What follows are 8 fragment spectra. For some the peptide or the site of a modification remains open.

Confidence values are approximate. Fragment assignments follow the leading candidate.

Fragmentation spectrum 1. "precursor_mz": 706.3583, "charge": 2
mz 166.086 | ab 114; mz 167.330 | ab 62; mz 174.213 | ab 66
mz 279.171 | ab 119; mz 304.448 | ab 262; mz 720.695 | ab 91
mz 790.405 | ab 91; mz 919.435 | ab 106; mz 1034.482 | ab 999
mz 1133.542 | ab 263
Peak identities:
ion	m/z
y1 +F	166.09
y2 +L	279.17
b6	790.41
b7 +E	919.44
b8 +D	1034.48
b9 +V	1133.54
Proposed sequence: DRLEIYEDVLF
Estimated confidence: very high, 99%
Other candidates: none in contention
Elemental formula: C65H98N14O21

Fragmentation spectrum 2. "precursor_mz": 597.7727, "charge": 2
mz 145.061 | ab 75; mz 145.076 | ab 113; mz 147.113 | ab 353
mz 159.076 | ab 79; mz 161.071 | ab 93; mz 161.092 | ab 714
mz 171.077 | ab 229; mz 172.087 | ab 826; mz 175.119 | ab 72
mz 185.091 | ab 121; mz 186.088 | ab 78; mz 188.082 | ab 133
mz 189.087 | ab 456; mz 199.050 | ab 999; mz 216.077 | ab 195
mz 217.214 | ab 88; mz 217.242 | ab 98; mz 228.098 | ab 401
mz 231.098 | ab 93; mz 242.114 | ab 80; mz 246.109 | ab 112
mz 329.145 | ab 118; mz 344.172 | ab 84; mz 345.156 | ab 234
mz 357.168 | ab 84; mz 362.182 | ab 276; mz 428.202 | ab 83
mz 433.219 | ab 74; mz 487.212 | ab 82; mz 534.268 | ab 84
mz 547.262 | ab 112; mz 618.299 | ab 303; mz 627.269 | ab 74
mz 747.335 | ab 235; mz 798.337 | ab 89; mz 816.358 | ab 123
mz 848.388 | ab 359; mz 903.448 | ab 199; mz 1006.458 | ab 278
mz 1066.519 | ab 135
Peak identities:
ion	m/z
y1 +R	175.12
y9	848.39
y11 +AS	1006.46
b2 +TS	189.09
b2-18	171.08
b3-18	242.11
b4-18	329.15
b6-18	487.21
b8-18	627.27
a2	161.09
internal SAS(-18.01)	228.10
internal SAS	246.11
Proposed sequence: TSASSAS(-18.01)ASNSSR
Estimated confidence: very low, 10%
Other candidates: TSASSASAS(-18.01)NSSR (very low, 10%); TSASSASASNS(-18.01)SR (very low, 10%); TSASSASASNSS(-18.01)R (very low, 10%); none of these (low, 60%)
Localization is not certain.

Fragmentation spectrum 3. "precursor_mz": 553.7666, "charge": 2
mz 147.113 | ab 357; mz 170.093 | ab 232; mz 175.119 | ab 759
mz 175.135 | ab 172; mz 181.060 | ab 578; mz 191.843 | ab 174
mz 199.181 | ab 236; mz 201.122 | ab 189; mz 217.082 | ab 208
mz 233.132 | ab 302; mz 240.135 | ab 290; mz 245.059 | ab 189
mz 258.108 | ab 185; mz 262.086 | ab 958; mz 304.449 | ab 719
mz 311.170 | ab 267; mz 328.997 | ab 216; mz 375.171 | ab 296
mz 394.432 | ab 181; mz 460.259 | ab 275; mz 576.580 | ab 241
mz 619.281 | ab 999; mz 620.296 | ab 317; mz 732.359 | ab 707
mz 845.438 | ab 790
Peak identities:
ion	m/z
y1 +R	175.12
y6	619.28
y7 +I	732.36
y8 +L	845.44
b2 +NM(+15.99)	262.09
b3 +L	375.17
b2-17	245.06
b3-64	311.17
internal SE	217.08
Proposed sequence: NM(+15.99)LINGGSER
Estimated confidence: high, 85%
Other candidates: none of these (very low, 15%)
Elemental formula: C43H75N15O17S

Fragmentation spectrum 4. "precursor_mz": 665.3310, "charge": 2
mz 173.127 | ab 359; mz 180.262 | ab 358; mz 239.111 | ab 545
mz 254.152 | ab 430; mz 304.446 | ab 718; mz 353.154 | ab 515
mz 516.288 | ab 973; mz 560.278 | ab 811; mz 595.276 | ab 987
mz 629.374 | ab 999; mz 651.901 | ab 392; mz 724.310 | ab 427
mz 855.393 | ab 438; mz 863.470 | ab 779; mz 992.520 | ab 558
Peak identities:
ion	m/z
y7	863.47
y8 +E	992.52
b5	595.28
b7 +LM(+15.99)	855.39
Proposed sequence: AEHEKLM(+15.99)QLTN
Estimated confidence: very low, 30%
Other candidates: none of these (moderate, 70%)

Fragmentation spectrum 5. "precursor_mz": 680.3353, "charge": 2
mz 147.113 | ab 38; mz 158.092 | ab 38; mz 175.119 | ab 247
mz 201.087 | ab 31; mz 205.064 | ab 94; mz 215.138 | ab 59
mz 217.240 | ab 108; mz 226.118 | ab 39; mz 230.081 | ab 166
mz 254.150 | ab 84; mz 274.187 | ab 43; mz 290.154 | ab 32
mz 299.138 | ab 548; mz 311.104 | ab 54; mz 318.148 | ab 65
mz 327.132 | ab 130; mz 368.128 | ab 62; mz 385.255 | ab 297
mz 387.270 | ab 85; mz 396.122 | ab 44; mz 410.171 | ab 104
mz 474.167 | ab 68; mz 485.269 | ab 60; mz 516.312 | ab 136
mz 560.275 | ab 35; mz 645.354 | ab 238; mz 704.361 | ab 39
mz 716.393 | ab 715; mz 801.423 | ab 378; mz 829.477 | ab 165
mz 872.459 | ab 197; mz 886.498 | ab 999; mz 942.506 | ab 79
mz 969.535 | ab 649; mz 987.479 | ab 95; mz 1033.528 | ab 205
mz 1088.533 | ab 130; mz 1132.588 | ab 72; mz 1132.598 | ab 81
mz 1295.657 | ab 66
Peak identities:
ion	m/z
y1 +R	175.12
y2 +V	274.19
y3 +L	387.27
y4 +E	516.31
y5 +E	645.35
y6 +A	716.39
y7 +L	829.48
y8 +G	886.50
y9 +M(+15.99)	1033.53
b2 +YY	327.13
b3 +M(+15.99)	474.17
y1-17	158.09
y9-64	969.54
y10-64	1132.60
b3-64	410.17
a2	299.14
internal AE	201.09
internal M(+15.99)G	205.06
internal YM(+15.99)	311.10
internal M(+15.99)GL	318.15
internal YM(+15.99)G	368.13
Proposed sequence: YYM(+15.99)GLAEELVR
Estimated confidence: very high, 99%
Other candidates: none in contention
Elemental formula: C61H94N14O19S

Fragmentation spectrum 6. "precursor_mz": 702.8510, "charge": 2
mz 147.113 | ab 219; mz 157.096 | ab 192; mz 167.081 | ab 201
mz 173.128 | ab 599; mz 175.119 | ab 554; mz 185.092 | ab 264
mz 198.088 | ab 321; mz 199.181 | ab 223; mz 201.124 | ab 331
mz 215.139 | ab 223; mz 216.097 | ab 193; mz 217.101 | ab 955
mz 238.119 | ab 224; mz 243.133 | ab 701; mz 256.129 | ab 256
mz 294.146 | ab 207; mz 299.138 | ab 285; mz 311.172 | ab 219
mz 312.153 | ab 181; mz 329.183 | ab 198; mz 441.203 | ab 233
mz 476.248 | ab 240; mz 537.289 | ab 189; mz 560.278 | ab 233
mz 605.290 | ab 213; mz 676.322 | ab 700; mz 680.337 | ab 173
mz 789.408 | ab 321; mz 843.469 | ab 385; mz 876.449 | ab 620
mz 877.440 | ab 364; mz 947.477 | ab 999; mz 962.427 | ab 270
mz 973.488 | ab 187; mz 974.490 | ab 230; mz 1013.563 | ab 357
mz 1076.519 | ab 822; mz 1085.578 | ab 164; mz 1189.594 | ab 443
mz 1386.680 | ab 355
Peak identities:
ion	m/z
y1 +R	175.12
y4 +TE(+14.02)G	476.25
y5 +E	605.29
y6 +A	676.32
y7 +L	789.41
y8 +S	876.45
y9 +A	947.48
y10 +E	1076.52
y11 +L	1189.59
b2 +QS	216.10
b3 +L	329.18
b2-18	198.09
b3-18	311.17
b3-17	312.15
b4-17	441.20
internal SL-28	173.13
internal SL	201.12
internal LE-28	215.14
internal LE	243.13
Proposed sequence: QSLEASLAETE(+14.02)GR
Estimated confidence: moderate, 80%
Other candidates: none of these (very low, 20%)

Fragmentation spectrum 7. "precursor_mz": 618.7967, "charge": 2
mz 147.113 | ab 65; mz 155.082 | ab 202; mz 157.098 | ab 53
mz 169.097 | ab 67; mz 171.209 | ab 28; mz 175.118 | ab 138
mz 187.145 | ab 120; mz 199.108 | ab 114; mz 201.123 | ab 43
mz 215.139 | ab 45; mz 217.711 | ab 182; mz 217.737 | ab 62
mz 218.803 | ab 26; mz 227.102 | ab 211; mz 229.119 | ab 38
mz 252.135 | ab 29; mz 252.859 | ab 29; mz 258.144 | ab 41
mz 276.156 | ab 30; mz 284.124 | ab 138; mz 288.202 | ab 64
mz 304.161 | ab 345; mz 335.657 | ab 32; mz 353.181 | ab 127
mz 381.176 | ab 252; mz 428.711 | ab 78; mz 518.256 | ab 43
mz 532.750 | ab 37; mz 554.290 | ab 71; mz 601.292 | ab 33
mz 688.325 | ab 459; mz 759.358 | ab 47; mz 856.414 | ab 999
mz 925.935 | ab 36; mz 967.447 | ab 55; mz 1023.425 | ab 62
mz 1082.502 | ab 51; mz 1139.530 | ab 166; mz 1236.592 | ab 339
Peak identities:
ion	m/z
y1 +R	175.12
y2 +E	304.16
y6	688.33
y7 +A	759.36
y8 +P	856.41
y8^2	428.71
y10 +PE	1082.50
y11 +G	1139.53
b2 +PG	155.08
b3 +P	252.14
b4 +E	381.18
y6-18^2	335.66
y9-18	967.45
y10-18^2	532.75
a4	353.18
internal PA	169.10
internal PE-28	199.11
internal PE	227.10
internal GPE	284.12
Proposed sequence: PGPEPAPATDER
Estimated confidence: very high, 99%
Other candidates: none in contention
Elemental formula: C52H81N15O20

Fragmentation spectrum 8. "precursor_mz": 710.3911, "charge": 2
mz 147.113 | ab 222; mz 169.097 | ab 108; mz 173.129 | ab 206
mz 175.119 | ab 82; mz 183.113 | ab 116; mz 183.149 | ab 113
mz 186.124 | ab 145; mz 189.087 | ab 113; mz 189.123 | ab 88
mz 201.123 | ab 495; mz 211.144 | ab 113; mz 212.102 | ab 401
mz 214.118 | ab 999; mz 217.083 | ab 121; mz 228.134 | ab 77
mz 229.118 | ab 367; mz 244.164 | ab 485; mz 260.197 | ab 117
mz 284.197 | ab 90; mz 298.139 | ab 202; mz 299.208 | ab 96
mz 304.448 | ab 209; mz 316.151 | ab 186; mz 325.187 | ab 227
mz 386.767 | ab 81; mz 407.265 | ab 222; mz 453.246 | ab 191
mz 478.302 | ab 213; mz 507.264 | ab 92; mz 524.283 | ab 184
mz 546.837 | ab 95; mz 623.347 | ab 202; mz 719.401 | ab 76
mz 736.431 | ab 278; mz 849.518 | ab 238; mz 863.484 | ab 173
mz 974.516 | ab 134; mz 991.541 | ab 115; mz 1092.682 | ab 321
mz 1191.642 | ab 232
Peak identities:
ion	m/z
y1 +K	147.11
y2 +L	260.20
y3 +F	407.27
y4 +A	478.30
y7 +E(+14.02)EI	863.48
y8 +Q	991.54
b2 +VE	229.12
b3 +S	316.15
y8-17	974.52
b3-18	298.14
a2	201.12
Proposed sequence: VESLQE(+14.02)EIAFLK
Estimated confidence: low, 45%
Other candidates: VESLQEE(+14.02)IAFLK (low, 45%)
Localization is not certain.

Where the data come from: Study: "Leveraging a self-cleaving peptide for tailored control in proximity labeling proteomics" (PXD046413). The material is from Homo sapiens. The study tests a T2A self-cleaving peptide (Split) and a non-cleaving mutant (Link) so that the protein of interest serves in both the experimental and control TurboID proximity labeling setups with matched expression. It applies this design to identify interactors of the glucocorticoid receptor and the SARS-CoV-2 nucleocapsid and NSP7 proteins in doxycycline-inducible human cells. The protein sample was treated with trypsin for digestion. Acquired on Q Exactive HF. The peak lists were processed by MaxQuant, which moves fragments of known charge to their 1+ m/z.